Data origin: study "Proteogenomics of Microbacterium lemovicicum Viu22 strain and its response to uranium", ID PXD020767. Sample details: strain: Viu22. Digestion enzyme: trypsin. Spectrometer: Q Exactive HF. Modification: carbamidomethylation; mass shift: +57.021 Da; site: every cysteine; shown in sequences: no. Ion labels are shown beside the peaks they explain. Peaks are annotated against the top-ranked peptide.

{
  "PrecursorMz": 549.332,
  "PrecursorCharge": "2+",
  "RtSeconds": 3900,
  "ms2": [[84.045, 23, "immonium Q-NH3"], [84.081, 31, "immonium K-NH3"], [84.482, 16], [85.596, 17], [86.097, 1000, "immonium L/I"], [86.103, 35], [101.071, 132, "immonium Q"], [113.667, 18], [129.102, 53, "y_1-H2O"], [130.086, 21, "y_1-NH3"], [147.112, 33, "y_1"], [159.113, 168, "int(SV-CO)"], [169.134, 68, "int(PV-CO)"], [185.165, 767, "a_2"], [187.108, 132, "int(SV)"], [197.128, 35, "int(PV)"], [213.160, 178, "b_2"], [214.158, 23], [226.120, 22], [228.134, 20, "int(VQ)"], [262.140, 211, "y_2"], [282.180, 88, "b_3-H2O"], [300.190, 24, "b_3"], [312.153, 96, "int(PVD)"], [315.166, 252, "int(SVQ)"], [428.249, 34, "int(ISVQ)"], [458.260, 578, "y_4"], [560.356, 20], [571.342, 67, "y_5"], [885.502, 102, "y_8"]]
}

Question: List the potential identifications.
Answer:
* VISVQIPVDK 0.99

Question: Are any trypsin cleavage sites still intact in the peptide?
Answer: No site was missed.

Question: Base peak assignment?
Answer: The ion observed at m/z 86.097 is immonium L/I. It represents the immonium ion of leucine or isoleucine.